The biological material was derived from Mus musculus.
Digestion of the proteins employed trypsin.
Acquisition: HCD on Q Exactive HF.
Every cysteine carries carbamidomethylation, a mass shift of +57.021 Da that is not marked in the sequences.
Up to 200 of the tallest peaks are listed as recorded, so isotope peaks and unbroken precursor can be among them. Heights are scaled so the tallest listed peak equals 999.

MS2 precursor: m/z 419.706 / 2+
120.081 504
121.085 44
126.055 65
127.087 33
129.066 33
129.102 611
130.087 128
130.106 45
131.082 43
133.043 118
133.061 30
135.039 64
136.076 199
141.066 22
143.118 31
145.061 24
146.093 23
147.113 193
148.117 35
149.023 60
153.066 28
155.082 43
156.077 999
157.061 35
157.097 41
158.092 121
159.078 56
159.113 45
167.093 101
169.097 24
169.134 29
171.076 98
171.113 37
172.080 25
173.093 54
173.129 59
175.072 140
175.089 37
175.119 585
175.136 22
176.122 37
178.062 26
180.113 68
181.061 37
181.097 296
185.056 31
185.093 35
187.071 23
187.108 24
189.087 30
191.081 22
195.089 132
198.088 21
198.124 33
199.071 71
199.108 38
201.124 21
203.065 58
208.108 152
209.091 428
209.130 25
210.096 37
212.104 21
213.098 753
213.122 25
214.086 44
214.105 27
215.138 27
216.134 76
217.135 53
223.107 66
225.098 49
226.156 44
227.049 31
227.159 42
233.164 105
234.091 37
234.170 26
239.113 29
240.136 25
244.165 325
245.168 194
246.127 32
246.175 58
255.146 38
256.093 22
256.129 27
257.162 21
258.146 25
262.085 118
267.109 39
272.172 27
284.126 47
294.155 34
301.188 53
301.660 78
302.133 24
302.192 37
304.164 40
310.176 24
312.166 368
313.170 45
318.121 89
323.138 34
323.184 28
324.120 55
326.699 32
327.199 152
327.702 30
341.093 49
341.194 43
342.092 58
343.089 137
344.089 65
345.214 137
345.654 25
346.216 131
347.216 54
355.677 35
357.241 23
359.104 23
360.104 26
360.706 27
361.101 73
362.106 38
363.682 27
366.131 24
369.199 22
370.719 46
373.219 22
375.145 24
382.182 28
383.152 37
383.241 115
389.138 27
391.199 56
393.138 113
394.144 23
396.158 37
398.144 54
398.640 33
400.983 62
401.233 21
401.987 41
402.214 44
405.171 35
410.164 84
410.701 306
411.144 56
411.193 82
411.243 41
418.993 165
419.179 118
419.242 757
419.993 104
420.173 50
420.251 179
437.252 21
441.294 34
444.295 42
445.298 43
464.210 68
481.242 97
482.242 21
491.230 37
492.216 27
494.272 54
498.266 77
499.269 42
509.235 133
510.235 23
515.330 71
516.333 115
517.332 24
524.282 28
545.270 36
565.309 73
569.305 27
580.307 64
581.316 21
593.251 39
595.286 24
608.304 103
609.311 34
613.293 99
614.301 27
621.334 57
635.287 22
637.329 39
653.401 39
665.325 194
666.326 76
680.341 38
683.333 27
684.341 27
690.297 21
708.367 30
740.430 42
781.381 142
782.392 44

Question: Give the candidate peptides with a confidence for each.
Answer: QPDSVVGH
Confidence: 0.98
Not ruled out: none

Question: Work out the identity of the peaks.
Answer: y1 (156.077), y2-H2O (195.089), a2 (198.124), b2-H2O (208.108), b2-NH3 (209.091), b2-NH3 iso1 (210.096), y2 (213.098), internal DSV-H2O (284.126), y3-H2O (294.155), internal DSV (302.133), y3 (312.166), y3 iso1 (313.170), b3-H2O (323.138), b3-NH3 (324.120), y7^2 (355.677), b4-H2O (410.164), precursor-H2O^2 (410.701), precursor-NH3^2 (411.193), y5 (498.266), y5 iso1 (499.269), b5-H2O (509.235), b5-H2O iso1 (510.235), y6-H2O (595.286), b6-H2O (608.304), b6-H2O iso1 (609.311), y6 (613.293), y6 iso1 (614.301), b7-H2O (665.325), b7-H2O iso1 (666.326), b7 (683.333)